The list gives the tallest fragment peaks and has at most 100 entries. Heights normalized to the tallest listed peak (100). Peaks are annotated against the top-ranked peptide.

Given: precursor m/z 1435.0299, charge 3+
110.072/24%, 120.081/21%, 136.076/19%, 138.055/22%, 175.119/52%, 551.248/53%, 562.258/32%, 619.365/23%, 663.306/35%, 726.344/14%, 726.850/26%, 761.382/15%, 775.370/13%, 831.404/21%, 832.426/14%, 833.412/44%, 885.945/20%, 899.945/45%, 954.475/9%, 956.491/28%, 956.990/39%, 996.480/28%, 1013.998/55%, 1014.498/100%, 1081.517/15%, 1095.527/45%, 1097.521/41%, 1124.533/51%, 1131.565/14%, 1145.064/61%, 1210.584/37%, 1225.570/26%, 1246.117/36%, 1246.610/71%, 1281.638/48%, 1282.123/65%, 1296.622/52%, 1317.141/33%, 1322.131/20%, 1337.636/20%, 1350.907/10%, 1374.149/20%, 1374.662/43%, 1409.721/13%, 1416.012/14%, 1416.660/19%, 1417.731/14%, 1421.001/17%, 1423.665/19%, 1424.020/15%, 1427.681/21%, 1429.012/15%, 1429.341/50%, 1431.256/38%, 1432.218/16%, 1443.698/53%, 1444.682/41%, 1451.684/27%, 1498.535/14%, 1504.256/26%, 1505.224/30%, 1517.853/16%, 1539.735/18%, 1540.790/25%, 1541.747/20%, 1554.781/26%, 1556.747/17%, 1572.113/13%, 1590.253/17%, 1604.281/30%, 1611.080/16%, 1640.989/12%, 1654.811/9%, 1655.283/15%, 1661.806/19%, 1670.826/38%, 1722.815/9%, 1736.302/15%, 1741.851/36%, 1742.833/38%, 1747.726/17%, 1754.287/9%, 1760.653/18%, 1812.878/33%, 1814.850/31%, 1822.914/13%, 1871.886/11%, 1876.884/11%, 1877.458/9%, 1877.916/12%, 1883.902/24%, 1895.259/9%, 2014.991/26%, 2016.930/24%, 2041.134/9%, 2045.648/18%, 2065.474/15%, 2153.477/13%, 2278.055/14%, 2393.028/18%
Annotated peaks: 175.119 y1, 562.258 y5, 663.306 y6, 833.412 y8, 996.480 y9, 1097.521 y10, 1225.570 y11, 1296.622 y12, 1443.698 y13, 1556.747 y14, 1670.826 y15, 1741.851 y16, 1812.878 y17, 1883.902 y18, 2014.991 y19, 1590.253 y29^2, 551.248 b4, 761.382 b6, 1124.533 b9, 1337.636 b11, 1451.684 b12, 726.344 b12^2, 1661.806 b14, 831.404 b14^2, 899.945 b15^2, 956.491 b16^2, 1013.998 b17^2, 1095.527 b18^2, 1145.064 b19^2, 1210.584 b20^2, 1246.117 b21^2, 1281.638 b22^2, 1317.141 b23^2, 1374.149 b24^2, 1504.256 b26^2, 1539.735 b27^2, 2065.474 y37-NH3^2, 1429.012 prec-H2O^3, 1429.341 prec-NH3^3, 110.072 Imm-H, 120.081 Imm-F, 136.076 Imm-Y, 726.850 b12^2+i, 956.990 b16^2+i, 1014.498 b17^2+i, 1246.610 b21^2+i, 1374.662 b24^2+i
Candidate sequences:
1. RC[Carbamidomethyl]PHPLTFDVNNPLHLDYVMAAANLFAQTYGLTGSQDR (99%)
Elemental formula: C190H288N54O57S2 | Calculated mass: 4302.0739 Da | From protein: Ubiquitin-like modifier-activating enzyme 1 (UBA1, P22314) | Protein's organism: Homo sapiens | Order taken from the database: R1-H4, P5-L6, T7-D9, V10-N11, P13-L14, G31-L32, G34-D37

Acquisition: The sample under study is from Homo sapiens. This is a methods study that refines preparation of the anti-K-GG (di-glycine remnant) antibody for routine enrichment and quantification of ubiquitination sites. Triple-SILAC Jurkat cells were left untreated or treated with the proteasome inhibitor MG132 or the deubiquitinase inhibitor PR-619, K-GG enriched and fractionated by basic reversed-phase chromatography. Separate runs titrate the protein input amount and the amount of crosslinked antibody. Sample details: extract: K-GG peptide immunoprecipitation; dose: 15 mg protein input. Cleaved with trypsin. Fragmented by HCD.